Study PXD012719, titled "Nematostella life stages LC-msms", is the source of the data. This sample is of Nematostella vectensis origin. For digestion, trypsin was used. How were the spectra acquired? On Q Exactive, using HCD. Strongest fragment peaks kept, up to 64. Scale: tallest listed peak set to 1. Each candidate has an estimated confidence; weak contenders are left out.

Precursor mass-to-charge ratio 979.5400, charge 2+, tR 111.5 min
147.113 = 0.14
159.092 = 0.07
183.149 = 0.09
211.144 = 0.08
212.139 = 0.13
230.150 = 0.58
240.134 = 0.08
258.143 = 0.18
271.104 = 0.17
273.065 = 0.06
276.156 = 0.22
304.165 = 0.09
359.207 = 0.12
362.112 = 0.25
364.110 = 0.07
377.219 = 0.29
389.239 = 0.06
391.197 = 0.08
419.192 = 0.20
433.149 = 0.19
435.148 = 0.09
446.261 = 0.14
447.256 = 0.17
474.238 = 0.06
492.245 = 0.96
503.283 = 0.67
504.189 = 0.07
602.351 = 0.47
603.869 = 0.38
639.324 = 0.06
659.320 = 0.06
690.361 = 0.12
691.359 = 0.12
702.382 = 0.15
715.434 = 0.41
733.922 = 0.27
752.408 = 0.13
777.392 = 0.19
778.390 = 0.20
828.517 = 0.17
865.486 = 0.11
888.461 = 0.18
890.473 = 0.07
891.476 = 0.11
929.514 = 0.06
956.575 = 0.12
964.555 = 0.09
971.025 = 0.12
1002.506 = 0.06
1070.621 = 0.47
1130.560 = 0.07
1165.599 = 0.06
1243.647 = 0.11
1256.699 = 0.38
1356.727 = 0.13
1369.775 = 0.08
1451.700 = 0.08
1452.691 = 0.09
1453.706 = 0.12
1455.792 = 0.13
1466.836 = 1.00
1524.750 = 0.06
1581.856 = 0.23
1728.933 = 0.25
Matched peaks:
147.113 → y1
276.156 → y2
389.239 → y3
446.261 → y4
503.283 → y5
602.351 → y6
715.434 → y7
828.517 → y8
956.575 → y9
1070.621 → y10
1256.699 → y11
1369.775 → y12
1466.836 → y13
733.922 → y13++
1581.856 → y14
1728.933 → y15
230.150 → b2
377.219 → b3
492.245 → b4
702.382 → b6
888.461 → b7
1002.506 → b8
1130.560 → b9
1243.647 → b10
1356.727 → b11
1455.792 → b12
258.143 → y2-H2O
212.139 → b2-H2O
359.207 → b3-H2O
474.238 → b4-H2O
971.025 → p-NH3++
183.149 → int(PL-CO)
211.144 → int(PL)
391.197 → int(KFD)
639.324 → int(PLWNQ)
752.408 → int(PLWNQI)
159.092 → imm. W
Proposed peptide: TKFDPLWNQIIVGGIEK
Match confidence: high
Also possible: -
PTMs: none
Mass error: -0.9 ppm
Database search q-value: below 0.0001
Protein's organism: Nematostella vectensis
Neutral mass: 1957.065 Da